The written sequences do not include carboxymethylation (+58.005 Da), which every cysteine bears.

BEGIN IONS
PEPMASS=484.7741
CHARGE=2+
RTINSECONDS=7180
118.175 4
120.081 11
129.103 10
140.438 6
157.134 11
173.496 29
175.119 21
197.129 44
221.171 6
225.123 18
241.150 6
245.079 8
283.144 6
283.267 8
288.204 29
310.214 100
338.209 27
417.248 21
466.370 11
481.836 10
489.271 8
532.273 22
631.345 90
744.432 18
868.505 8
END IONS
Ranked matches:
1) (-17.03)-QLLVEVER [confident]
Elemental formula: C43H73N11O14
Monoisotopic mass: 967.5338 Da
Share of listed intensity explained: 64%
Backbone bonds with an ion: 4 of 7
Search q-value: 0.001
Protein: Toll-like receptor 4 (TLR4, O00206)
Neutral mass: 967.534 Da
Peak labels: 175.119 y1 | 532.273 y4 | 631.345 y5 | 744.432 y6 | 225.123 b2 | 338.209 b3 | 197.129 a2 | 310.214 a3

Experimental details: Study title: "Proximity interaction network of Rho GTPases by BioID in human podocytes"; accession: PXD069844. Sample from Homo sapiens. Conditions of this sample: material: immortalized podocytes, streptavidin pulldown; treatment: BioID bait Cdc42; genotype: wild type. Enzyme: trypsin. Instrument of acquisition: Orbitrap Fusion.